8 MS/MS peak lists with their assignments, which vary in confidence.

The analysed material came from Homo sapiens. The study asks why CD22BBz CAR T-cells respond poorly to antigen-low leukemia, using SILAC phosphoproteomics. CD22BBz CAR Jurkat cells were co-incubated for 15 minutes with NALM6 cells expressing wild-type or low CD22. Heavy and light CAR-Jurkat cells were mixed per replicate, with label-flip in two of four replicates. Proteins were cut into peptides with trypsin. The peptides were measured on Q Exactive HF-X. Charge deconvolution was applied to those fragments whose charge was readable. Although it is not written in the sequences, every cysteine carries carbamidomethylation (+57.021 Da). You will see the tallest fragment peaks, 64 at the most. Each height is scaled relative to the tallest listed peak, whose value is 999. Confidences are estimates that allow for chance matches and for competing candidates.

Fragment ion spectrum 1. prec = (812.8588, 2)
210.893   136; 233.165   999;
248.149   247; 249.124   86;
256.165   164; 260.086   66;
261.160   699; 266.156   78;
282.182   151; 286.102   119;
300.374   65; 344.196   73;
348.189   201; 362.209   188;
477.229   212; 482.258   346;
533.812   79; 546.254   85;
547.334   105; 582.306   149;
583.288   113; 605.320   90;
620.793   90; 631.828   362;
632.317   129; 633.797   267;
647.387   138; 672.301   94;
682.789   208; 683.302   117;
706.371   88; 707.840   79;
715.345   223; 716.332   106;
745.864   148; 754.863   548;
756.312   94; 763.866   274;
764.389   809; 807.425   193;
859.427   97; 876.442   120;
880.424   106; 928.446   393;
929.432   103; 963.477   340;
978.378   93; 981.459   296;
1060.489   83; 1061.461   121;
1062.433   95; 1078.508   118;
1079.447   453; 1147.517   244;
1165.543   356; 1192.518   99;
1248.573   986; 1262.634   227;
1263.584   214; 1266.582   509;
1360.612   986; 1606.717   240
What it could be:
* LFTSDSS[+79.9663]TTKENSK (confidence 70%)
* LFTSDS[+79.9663]STTKENSK (confidence 20%)
Protein: Cell division cycle protein 27 homolog (CDC27, P30260)
Observed mass: 1623.703 Da
What each peak is (top candidate):
233.165  a2+
261.160  b2+
344.196  b3-H2O+
348.189  y3+
362.209  b3+
477.229  y4+
546.254  b5-H2O+
605.320  y5+
633.797  y12-H3PO4++
682.789  y12++
706.371  y6+
756.312  y13++
763.866  prec-H3PO4++
807.425  y7+
876.442  y8-H3PO4+
963.477  y9-H3PO4+
1061.461  y9+
1078.508  y10-H3PO4+
1165.543  y11-H3PO4+
1266.582  y12-H3PO4+

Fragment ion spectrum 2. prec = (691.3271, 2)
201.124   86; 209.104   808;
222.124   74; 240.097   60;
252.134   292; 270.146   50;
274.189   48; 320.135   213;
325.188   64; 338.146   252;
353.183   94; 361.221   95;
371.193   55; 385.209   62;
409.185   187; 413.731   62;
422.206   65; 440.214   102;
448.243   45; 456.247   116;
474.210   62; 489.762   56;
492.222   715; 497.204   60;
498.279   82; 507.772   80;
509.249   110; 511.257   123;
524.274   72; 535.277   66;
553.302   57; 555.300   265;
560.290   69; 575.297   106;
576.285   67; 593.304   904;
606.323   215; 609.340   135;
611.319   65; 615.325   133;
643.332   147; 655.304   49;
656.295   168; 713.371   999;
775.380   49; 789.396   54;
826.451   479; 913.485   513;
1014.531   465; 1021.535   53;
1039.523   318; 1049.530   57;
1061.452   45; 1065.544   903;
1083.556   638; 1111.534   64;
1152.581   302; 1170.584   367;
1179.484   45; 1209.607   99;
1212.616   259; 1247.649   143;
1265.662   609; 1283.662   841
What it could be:
* LSS[+79.9663]TSLASGHSVR (confidence 95%)
Chemical formula: C53H93N18O23P
Explained intensity: 31%
Protein: Serine/threonine-protein kinase D2 (PRKD2, Q9BZL6)
Observed mass: 1380.640 Da
What each peak is:
201.124  b2+
270.146  b3-H3PO4+
274.189  y2+
361.221  y3+
371.193  b4-H3PO4+
413.731  y8++
448.243  y9-H2O++
498.279  y4+
507.772  y10++
555.300  y5+
713.371  y7+
826.451  y8+
913.485  y9+
1014.531  y10+
1083.556  y11-H3PO4+
1170.584  y12-H3PO4+

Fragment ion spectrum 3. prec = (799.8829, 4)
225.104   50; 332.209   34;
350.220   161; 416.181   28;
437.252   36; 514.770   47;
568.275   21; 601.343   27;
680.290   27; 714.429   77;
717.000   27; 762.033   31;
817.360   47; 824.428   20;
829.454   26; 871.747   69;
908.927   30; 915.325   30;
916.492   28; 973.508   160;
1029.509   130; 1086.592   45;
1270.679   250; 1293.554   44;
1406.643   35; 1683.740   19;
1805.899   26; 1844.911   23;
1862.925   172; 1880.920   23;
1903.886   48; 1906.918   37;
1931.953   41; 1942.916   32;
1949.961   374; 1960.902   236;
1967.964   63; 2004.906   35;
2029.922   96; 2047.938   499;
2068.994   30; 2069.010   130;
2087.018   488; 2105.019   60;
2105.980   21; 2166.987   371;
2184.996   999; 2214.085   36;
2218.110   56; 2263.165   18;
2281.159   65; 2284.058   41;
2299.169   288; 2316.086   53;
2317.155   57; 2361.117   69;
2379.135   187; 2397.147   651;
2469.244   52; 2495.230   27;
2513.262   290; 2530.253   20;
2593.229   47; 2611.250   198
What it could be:
* GTQEVAPPTPLTPTSHTANTS[+79.9663]PRPVSGMER (confidence 20%)
* GTQEVAPPTPLT[+79.9663]PTSHTANTSPRPVSGMER (confidence 15%)
* GTQEVAPPTPLTPTS[+79.9663]HTANTSPRPVSGMER (confidence 5%)
* anything else (confidence 60%)
Observed mass: 3195.502 Da
What each peak is (top candidate):
416.181  b4+
514.770  y9++
568.275  b6-H2O+
1906.918  y18-H3PO4+
2004.906  y18+
2105.980  y19+
2218.110  y21-H3PO4+
2316.086  y21+
2513.262  y24-H3PO4+
2593.229  y24-H2O+
2611.250  y24+

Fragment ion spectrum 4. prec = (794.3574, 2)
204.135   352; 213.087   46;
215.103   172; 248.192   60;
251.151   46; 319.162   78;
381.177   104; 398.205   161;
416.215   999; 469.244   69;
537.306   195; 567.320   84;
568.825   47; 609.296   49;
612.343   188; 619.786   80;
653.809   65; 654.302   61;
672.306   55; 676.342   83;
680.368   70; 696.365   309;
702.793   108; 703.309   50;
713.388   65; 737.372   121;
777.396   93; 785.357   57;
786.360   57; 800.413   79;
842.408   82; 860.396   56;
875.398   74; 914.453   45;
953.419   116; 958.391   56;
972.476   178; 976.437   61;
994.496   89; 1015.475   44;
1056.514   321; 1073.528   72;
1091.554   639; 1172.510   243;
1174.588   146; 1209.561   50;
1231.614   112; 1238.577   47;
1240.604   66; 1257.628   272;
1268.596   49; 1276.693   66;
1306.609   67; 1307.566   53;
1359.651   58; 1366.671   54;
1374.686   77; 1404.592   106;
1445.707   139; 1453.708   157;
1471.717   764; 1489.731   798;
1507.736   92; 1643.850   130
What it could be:
* DVTT[+79.9663]PGHSTPVPDGK (confidence 95%)
Chemical formula: C64H103N18O27P
Explained intensity: 42%
Protein: Mediator of RNA polymerase II transcription subunit 13-like (MED13L, Q71F56)
Observed mass: 1586.700 Da
What each peak is:
204.135  y2+
213.087  internal PD
215.103  b2+
319.162  y3+
398.205  y4-H2O+
416.215  y4+
469.244  y9++
612.343  y6+
672.306  b14-H3PO4++
696.365  y7-NH3+
713.388  y7+
785.357  prec-H2O++
800.413  y8+
994.496  y10+
1073.528  y11-H2O+
1091.554  y11+
1172.510  b11+
1174.588  y12-H3PO4+
1374.686  y14-H3PO4+

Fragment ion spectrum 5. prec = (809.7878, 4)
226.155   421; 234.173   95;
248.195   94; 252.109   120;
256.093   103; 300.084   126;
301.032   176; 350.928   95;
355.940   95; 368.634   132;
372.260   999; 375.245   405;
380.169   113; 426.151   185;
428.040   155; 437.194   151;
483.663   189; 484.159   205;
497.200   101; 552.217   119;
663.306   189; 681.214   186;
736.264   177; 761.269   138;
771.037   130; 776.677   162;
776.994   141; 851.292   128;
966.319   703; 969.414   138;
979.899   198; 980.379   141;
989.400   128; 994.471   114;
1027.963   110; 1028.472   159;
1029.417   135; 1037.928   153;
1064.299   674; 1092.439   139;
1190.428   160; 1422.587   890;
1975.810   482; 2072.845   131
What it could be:
* HNQGDS[+79.9663]DDDVEETHPM[+15.9949]DGNDS[+79.9663]DYDPKK (confidence 65%)
* HNQGDS[+79.9663]DDDVEET[+79.9663]HPM[+15.9949]DGNDSDYDPKK (confidence 25%)
Protein: REST corepressor 3 (RCOR3, Q9P2K3)
Observed mass: 3235.122 Da
What each peak is (top candidate):
226.155  internal PK
252.109  b2+
368.634  b7-H3PO4++
372.260  y3+
380.169  b3+
426.151  b8-H3PO4++
437.194  b4+
483.663  b9-H3PO4++
497.200  internal EETH
552.217  b5+
736.264  b7-H3PO4+
851.292  b8-H3PO4+
966.319  b9-H3PO4+
1037.928  y18-H3PO4++
1064.299  b9+
1975.810  y17-H3PO4+

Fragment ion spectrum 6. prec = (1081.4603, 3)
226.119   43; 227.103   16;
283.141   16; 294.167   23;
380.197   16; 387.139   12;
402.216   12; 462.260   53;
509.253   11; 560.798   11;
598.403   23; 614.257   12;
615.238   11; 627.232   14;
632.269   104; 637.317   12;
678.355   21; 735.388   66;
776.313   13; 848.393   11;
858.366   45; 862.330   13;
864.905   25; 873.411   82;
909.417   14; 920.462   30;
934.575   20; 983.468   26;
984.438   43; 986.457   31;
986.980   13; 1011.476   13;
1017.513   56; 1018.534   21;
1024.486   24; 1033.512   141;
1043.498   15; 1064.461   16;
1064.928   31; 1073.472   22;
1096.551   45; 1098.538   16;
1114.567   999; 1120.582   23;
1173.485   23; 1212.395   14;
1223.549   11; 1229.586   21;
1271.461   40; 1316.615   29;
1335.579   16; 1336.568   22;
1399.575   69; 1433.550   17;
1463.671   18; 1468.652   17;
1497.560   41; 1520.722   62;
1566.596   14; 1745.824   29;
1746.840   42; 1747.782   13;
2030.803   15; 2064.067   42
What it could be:
* RHS[+79.9663]VSEM[+15.9949]TSCPEPQGFSDPPGQGPTGTFR (confidence 80%)
* RHSVS[+79.9663]EM[+15.9949]TSCPEPQGFSDPPGQGPTGTFR (confidence 15%)
Protein: Proline-rich protein 5 (PRR5, P85299)
Observed mass: 3241.359 Da
What each peak is (top candidate):
226.119  internal PQ
227.103  internal PE
283.141  internal PQG
294.167  b2+
462.260  b4-H3PO4+
509.253  y10++
627.232  b10-H2O++
632.269  internal PQGFSD
678.355  y6+
735.388  y7+
776.313  b6+
864.905  y17-NH3++
873.411  y17++
920.462  y9+
986.457  y19++
1017.513  y10+
1064.461  b19-H3PO4++
1064.928  b18++
1096.551  y11-H2O+
1114.567  y11+
1173.485  b10-H3PO4+
1229.586  y12+
1271.461  b10+
1316.615  y13+
1399.575  b12-H3PO4+
1433.550  b12-CH4SO+
1463.671  y14+
1497.560  b12+
1520.722  y15+
1745.824  y17+
1746.840  y17+ isotope
2030.803  b18-H3PO4+

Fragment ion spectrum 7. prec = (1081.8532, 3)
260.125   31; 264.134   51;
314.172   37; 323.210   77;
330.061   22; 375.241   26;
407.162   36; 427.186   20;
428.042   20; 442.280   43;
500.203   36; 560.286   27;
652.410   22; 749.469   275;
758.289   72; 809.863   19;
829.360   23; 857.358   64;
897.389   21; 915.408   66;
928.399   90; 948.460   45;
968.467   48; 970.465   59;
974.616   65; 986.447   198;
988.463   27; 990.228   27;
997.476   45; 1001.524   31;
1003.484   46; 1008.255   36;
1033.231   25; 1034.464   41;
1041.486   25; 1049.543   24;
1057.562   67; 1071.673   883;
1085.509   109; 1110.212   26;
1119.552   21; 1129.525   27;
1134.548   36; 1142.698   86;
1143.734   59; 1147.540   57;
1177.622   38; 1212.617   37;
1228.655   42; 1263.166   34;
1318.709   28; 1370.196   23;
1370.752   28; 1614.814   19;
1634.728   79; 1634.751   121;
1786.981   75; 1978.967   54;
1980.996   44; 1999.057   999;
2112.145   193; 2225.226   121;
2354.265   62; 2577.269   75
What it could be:
* TTGM[+15.9949]S[+79.9663]QSTELLPDATDEEVAPPKPPLPGIR (confidence 55%)
* TTGM[+15.9949]SQS[+79.9663]TELLPDATDEEVAPPKPPLPGIR (confidence 30%)
* TTGM[+15.9949]SQST[+79.9663]ELLPDATDEEVAPPKPPLPGIR (confidence 5%)
Protein: Rap guanine nucleotide exchange factor 1 (RAPGEF1, Q13905)
Observed mass: 3242.538 Da
What each peak is (top candidate):
260.125  b3+
323.210  internal PPK
375.241  y7++
407.162  b4+
442.280  y4+
500.203  internal PDATD
652.410  y6+
749.469  y7+
974.616  y9+
1034.464  b10-H3PO4+
1071.673  y10+
1142.698  y11+
1147.540  b11-H3PO4+
1177.622  y22++
1263.166  y24-NH3++
1370.196  y26-H3PO4++
1786.981  y17+
1999.057  y19+
2112.145  y20+
2225.226  y21+
2354.265  y22+

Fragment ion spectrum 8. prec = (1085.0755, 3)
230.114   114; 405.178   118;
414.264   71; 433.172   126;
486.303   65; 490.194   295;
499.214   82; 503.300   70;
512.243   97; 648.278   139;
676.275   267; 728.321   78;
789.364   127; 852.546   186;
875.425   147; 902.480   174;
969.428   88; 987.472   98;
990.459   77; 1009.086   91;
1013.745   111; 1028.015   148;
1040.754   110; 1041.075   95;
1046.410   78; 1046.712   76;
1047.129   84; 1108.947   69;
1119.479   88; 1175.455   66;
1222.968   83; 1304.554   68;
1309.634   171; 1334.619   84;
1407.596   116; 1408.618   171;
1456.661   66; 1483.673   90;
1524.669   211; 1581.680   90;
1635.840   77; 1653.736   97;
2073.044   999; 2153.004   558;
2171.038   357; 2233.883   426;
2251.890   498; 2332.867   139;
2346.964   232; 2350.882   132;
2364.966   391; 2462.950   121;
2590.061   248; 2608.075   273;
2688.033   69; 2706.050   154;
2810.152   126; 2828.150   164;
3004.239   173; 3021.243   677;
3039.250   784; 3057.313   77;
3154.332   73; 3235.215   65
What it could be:
* QTGYGWICQECDS[+79.9663]SS[+79.9663]SKEDENEAERK (confidence 30%)
* QTGYGWICQECDSS[+79.9663]S[+79.9663]SKEDENEAERK (confidence 25%)
* QTGYGWICQECDS[+79.9663]S[+79.9663]SSKEDENEAERK (confidence 25%)
* anything else (confidence 20%)
Observed mass: 3252.205 Da
What each peak is (top candidate):
230.114  b2+
433.172  b4-NH3+
490.194  b5-NH3+
503.300  y4+
676.275  b6-NH3+
789.364  b7-NH3+
875.425  y7+
990.459  y8+
1119.479  y9+
1175.455  y19-H3PO4++
1334.619  y11+
2462.950  y20-H3PO4+
2706.050  y22-H3PO4+